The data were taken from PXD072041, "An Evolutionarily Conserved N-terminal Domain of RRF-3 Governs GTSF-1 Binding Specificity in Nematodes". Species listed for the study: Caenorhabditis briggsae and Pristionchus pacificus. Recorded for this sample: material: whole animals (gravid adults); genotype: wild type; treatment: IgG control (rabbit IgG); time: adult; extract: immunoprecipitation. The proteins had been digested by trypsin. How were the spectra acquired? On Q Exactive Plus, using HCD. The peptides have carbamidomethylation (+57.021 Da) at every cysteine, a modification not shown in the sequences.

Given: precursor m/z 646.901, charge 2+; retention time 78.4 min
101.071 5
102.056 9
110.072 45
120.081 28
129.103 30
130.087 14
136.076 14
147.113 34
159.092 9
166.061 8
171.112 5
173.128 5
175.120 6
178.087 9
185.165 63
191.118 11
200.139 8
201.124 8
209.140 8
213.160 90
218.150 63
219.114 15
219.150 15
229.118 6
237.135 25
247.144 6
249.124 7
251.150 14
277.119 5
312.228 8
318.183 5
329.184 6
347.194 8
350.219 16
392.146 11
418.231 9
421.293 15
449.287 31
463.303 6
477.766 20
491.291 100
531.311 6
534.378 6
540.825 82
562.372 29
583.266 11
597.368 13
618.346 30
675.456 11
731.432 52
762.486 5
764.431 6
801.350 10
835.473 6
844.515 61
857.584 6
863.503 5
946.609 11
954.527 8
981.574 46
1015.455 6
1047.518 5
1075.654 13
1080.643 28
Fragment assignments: 147.113 [y1], 218.150 [y2], 347.194 [y3], 418.231 [y4], 531.311 [y5], 618.346 [y6], 731.432 [y7], 844.515 [y8], 981.574 [y9], 491.291 [y9++], 1080.643 [y10], 540.825 [y10++], 597.368 [y11++], 213.160 [b2], 312.228 [b3], 449.287 [b4], 562.372 [b5], 675.456 [b6], 762.486 [b7], 946.609 [b9], 1075.654 [b10], 129.103 [y1-H2O], 130.087 [y1-NH3], 200.139 [y2-H2O], 201.124 [y2-NH3], 329.184 [y3-H2O], 185.165 [a2], 421.293 [a4], 534.378 [a5], 209.140 [internal-VH-CO], 237.135 [internal-VH], 251.150 [internal-HL], 350.219 [internal-IVH], 463.303 [internal-IVHL], 102.056 [immonium E], 110.072 [immonium H]
Candidates:
1) VIVHLLSLAEAK: firm, 99%
Modified residues: none
Formula: C60H105N15O16
Intensity explained: 80%
Cleavages seen: 11 of 11
Protein match: Eukaryotic translation initiation factor 3 subunit A (WBGene00278182, A0A8R1UWG4)
Precursor neutral mass: 1291.787 Da